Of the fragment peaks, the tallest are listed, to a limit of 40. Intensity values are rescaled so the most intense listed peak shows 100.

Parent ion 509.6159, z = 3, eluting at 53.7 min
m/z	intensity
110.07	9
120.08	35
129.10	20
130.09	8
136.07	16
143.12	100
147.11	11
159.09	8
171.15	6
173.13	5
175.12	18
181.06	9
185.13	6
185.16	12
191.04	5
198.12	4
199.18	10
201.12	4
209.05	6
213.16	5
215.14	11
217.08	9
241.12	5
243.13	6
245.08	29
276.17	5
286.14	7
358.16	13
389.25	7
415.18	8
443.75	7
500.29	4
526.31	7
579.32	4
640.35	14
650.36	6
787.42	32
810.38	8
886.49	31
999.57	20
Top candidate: [+57.0215]-IDEIIVFNHLTR
Reliability: 45%
Not ruled out: ID[+57.0215]EIIVFNHLTR 25%
Ion assignments (first sequence): y1 +R at 175.12 | y2 +T at 276.17 | y3 +L at 389.25 | y4 +H at 526.31 | y5 +N at 640.35 | y6 +F at 787.42 | y7 +V at 886.49 | y7²⁺ at 443.75 | y8 +I at 999.57 | y8²⁺ at 500.29 | b2 +[+57.0215]-ID at 286.14 | b3 +E at 415.18 | a1 at 143.12 | int IV-CO at 185.16 | int IV at 213.16 | int LT at 215.14 | int DE-CO at 217.08 | int EI at 243.13 | int DE at 245.08 | int DEI at 358.16 | Imm-H at 110.07 | Imm-F at 120.08

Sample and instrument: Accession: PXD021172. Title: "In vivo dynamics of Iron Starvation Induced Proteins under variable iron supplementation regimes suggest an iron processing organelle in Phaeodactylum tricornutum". The sample was prepared from Phaeodactylum tricornutum. Sample details: material: cells. Protein digestion was performed with trypsin. For these measurements the instrument was Q Exactive Plus.